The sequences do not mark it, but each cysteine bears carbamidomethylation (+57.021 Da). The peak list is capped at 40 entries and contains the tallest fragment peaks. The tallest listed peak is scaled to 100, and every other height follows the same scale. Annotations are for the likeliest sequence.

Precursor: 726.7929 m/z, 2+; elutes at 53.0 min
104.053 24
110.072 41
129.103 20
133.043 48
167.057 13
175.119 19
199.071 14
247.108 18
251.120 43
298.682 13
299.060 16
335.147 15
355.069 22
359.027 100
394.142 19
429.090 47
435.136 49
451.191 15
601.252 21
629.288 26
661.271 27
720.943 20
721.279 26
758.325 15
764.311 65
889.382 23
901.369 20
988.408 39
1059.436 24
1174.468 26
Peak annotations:
- y1, 175.119
- y2, 335.147
- y4, 601.252
- y5, 764.311
- y6, 901.369
- y6 2+, 451.191
- y7, 988.408
- y8, 1059.436
- y9, 1174.468
- y10 2+, 661.271
- b3, 394.142
- a2, 251.120
- M immonium, 104.053
- H immonium, 110.072
- C(cam) immonium, 133.043
Candidate peptides:
1. MFDASHYEHCR (prob. 99%)
Theoretical neutral mass: 1451.5711 Da
Precursor error: +0.1 ppm
Intensity explained: 51%
Bond coverage: 9 of 10
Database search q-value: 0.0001
Source protein: Delta(24)-sterol reductase (SHCRBa_119_B13_F_300, A0A059Q183)
Protein positions: 509-519
Measured neutral mass: 1451.571 Da

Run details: Enzymatic digestion was performed using trypsin. The mass spectrometer was Q Exactive.